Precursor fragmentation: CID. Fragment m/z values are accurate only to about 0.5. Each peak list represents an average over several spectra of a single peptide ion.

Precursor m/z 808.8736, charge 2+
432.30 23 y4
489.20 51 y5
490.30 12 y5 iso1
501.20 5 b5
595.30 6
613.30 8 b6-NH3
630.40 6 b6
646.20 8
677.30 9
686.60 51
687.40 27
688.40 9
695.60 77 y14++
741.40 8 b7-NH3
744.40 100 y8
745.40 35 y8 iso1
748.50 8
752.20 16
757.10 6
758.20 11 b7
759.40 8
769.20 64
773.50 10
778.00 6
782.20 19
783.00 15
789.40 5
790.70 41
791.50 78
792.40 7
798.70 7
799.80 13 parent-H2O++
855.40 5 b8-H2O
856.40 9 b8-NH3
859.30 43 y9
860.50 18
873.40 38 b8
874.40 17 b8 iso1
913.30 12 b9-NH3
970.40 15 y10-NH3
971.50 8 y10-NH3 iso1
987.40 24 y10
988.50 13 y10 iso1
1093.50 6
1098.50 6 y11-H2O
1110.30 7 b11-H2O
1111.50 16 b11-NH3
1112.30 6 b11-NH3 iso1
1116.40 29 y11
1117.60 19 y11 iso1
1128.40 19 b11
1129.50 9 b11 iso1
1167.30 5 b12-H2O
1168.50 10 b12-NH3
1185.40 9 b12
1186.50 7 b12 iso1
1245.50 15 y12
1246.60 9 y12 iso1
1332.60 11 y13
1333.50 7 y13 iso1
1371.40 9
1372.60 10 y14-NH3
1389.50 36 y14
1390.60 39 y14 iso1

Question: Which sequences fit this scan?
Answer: NIGSEEQDGPTGPSTK
Chance of being right: 0.99